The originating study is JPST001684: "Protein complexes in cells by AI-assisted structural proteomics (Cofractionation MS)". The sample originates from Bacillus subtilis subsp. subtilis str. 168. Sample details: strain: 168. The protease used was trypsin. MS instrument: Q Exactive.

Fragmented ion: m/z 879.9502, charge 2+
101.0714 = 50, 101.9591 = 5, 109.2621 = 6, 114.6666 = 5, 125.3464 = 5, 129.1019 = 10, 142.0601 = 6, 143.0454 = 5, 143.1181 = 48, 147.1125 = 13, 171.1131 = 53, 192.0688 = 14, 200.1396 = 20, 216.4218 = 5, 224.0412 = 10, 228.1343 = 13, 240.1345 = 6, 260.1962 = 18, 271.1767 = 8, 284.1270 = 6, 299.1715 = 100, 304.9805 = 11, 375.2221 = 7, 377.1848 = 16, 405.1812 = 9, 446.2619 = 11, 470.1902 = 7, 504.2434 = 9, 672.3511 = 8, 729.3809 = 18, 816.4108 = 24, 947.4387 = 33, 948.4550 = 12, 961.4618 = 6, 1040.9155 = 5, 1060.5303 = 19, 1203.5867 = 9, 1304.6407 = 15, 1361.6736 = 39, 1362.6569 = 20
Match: GIQVGTE[Methyl]IMSGPEADIK (fairly high)
Modified residues: methylation on E7 | Share of listed intensity explained: 76% | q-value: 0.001 | Protein match: Large ribosomal subunit protein uL2 (rplB, P42919) | Protein positions: 109-125 | Order not shown by the fragments: G1-I2, P12-E13
Fragment annotation:
- y1, 147.1125
- y2, 260.1962
- y3, 375.2221
- y4, 446.2619
- y6, 672.3511
- y7, 729.3809
- y8, 816.4108
- y9, 947.4387
- y10, 1060.5303
- y11, 1203.5867
- y12, 1304.6407
- y13, 1361.6736
- b2, 171.1131
- b3, 299.1715
- y1-H2O, 129.1019
- a2, 143.1181
- a3, 271.1767
- internal-QV-CO, 200.1396
- internal-QV, 228.1343
- imm(Q), 101.0714